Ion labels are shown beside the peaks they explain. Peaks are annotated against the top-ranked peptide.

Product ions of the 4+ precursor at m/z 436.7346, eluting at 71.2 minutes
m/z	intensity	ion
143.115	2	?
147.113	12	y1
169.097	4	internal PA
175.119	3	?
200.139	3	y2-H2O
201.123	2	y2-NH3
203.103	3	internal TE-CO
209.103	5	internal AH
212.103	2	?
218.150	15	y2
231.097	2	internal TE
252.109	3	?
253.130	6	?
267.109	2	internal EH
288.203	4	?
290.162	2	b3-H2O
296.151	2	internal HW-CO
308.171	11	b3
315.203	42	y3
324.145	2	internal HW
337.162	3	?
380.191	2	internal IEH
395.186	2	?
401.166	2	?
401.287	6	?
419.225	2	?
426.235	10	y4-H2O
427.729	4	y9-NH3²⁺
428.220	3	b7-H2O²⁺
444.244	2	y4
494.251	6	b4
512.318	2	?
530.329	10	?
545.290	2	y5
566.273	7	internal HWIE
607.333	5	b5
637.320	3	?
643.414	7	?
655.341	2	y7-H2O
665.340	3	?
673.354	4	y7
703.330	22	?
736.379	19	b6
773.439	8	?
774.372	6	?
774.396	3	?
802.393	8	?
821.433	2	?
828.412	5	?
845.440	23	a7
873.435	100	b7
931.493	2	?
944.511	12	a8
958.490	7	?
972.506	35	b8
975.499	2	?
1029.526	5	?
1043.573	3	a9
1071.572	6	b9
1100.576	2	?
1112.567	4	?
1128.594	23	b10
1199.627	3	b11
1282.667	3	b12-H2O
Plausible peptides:
  VAHWIEHVVGATEPAK	0.99
Molecular formula: C80H122N22O22; Theoretical neutral mass: 1742.9104 Da; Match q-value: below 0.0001; From protein: Uncharacterized protein (g.16029, A0A1B6GEX7); Measured neutral mass: 1742.909 Da; Order taken from the database: V1-H3

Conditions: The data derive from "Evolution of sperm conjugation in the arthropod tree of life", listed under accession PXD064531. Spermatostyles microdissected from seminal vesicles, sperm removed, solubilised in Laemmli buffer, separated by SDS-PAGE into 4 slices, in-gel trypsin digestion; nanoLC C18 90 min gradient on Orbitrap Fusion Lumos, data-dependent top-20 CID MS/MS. Experimental condition: organism: Cuerna striata; material: spermatostyles (pooled from several males); extract: SDS-PAGE gel slice, in-gel tryptic digest; fraction: gel slice 2. Proteolytic enzyme: trypsin. The instrument used was Orbitrap Fusion Lumos.